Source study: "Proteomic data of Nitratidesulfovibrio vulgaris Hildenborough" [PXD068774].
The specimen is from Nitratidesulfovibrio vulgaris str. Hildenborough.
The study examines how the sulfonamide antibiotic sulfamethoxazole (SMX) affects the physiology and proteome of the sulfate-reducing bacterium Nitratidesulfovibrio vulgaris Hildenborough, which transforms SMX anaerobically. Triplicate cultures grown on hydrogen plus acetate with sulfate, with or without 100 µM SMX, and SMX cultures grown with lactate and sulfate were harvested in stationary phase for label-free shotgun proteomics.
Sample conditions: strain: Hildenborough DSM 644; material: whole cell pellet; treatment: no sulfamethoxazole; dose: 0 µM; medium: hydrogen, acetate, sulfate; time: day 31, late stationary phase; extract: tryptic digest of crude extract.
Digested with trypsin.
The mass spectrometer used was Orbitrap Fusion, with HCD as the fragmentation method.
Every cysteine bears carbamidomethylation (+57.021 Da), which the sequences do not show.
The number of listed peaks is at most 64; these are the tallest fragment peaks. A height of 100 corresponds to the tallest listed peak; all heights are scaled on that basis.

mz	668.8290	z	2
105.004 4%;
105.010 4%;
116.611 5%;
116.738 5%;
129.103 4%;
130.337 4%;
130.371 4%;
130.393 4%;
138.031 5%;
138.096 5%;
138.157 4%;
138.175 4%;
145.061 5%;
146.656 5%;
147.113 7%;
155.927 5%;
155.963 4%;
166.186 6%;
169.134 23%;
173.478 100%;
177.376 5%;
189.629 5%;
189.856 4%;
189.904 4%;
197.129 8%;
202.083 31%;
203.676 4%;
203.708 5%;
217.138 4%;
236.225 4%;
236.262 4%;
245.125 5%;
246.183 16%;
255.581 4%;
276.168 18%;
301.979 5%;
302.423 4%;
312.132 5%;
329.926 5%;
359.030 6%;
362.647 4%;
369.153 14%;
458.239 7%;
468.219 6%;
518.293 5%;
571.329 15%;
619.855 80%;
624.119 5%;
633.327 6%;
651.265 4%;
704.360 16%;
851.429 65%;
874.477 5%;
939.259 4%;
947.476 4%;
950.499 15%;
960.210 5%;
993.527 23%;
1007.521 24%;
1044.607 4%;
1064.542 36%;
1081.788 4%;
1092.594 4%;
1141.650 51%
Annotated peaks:
y2 276.168
y4 518.293
y5 633.327
y6 704.360
y7 851.429
y8 950.499
y9 1007.521
y10 1064.542
b2 145.061
b3 202.083
b5-H2O 312.132
b6-H2O 369.153
b7-H2O 468.219
Best hit: SGGAGGVFADLETR, almost certain
Modifications: none
Elemental formula: C56H89N17O21
Calculated monoisotopic mass: 1335.6419 Da
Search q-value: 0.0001
Species: Nitratidesulfovibrio vulgaris
Precursor neutral mass: 1335.643 Da
Stretches of unproven order: S1-G2, L11-E12, T13-R14